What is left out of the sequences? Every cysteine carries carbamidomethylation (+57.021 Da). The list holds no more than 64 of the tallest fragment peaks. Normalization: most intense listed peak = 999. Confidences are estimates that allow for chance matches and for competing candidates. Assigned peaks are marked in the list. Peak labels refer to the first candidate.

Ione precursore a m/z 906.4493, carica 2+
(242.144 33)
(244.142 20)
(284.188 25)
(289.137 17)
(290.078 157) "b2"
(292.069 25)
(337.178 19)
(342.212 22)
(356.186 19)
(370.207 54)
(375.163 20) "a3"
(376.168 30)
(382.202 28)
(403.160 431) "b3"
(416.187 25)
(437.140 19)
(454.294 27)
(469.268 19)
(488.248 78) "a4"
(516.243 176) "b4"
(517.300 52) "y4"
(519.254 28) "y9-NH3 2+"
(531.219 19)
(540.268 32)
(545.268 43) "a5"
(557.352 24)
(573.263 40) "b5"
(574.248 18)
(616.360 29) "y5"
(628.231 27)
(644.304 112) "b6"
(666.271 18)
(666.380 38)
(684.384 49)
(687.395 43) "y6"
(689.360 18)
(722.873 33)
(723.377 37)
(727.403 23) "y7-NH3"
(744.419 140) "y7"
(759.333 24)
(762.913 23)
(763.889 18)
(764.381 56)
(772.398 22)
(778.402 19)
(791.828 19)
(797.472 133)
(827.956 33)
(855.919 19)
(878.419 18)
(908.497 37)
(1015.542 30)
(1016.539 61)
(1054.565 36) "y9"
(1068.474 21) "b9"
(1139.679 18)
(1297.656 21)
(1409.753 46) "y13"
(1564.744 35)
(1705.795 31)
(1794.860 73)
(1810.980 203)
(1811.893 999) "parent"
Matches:
1. [+43.0058]-MDILGANFYGAVEQIK: 0.90
PTMs: carbamylation on the N-terminus; Precursor error: -4.6 ppm; Intensity explained: 61%; Bonds covered: 10 of 15; Precursor neutral mass: 1810.884 Da; Stretches of unproven order: M1-D2, F8-Y9, E13-K16

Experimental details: Digested with trypsin.